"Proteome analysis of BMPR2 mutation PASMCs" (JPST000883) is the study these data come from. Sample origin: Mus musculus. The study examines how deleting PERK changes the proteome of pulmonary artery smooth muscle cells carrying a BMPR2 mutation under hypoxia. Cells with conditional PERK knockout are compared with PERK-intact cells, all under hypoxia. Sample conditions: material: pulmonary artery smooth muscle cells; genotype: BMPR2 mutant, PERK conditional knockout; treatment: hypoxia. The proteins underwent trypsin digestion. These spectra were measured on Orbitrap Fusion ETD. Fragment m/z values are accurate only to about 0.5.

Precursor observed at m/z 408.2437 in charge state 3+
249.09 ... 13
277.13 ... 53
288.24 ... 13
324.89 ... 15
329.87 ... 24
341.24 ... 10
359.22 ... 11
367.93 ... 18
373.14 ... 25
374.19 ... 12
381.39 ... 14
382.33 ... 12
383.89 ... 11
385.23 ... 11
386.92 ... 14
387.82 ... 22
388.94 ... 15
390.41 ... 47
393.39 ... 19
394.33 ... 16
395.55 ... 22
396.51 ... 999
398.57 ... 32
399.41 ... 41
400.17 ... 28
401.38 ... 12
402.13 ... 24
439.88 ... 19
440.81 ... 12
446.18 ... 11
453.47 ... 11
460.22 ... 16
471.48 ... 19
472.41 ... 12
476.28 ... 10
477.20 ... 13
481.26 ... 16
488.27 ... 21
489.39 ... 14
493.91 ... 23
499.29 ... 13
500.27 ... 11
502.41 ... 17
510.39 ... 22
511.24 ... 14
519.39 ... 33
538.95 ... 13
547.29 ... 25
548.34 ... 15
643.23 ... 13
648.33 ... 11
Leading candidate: RIAFSTSSLLK, probability 0.90
PTMs: none
Calculated mass: 1221.7081 Da
Precursor error: +0.9 ppm
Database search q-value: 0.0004
Measured neutral mass: 1221.709 Da
Identified fragments: b4 488.27 | y5 547.29